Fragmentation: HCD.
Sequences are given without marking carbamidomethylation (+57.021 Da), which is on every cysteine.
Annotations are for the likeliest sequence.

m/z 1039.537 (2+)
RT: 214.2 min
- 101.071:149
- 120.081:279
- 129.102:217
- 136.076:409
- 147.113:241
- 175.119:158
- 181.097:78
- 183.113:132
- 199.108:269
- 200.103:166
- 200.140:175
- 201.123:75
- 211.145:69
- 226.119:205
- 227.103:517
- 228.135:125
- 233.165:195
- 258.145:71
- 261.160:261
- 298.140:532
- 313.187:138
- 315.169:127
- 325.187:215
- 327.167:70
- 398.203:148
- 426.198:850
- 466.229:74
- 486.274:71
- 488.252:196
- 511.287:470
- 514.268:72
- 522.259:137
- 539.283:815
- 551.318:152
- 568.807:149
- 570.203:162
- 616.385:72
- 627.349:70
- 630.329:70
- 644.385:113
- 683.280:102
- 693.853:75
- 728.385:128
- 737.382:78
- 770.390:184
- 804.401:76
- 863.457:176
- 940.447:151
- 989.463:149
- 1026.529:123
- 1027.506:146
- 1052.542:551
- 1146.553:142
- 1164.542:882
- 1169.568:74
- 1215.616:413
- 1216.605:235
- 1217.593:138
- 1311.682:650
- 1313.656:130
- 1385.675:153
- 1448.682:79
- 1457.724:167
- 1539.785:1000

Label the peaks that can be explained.
147.113 y1 +K; 551.318 y4 +LYQ; 737.382 y6 +AD; 1052.542 y9 +PFA; 1539.785 y13; 770.390 y13(2+); 227.103 b2 +PE; 298.140 b3 +A; 426.198 b4 +Q; 539.283 b5 +L; 863.457 b8 +PQV; 1026.529 b9 +Y; 129.102 y1-H2O; 258.145 y2-NH3; 522.259 b5-NH3; 199.108 a2; 398.203 a4; 511.287 a5; 200.103 internal-AQ; 200.140 internal-QV-CO; 211.145 internal-LP; 226.119 internal-PQ; 228.135 internal-QV; 313.187 internal-AQL; 325.187 internal-PQV; 488.252 internal-PQVY; 101.071 immonium Q; 120.081 immonium F; 136.076 immonium Y

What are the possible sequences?
PEAQLPQVYPFAADLYQK
Confidence: near certain, 99%
Alternative assignments: -

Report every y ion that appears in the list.
y1, y4, y6, y9 and y13.

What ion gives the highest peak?
It is y13 at m/z 1539.785: the last 13 residues (PQVYPFAADLYQK), charge 1+.

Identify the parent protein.
Ras GTPase-activating-like protein IQGAP1 (IQGAP1, P46940), residues 414 to 431.

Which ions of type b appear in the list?
b2, b3, b4, b5, b8 and b9.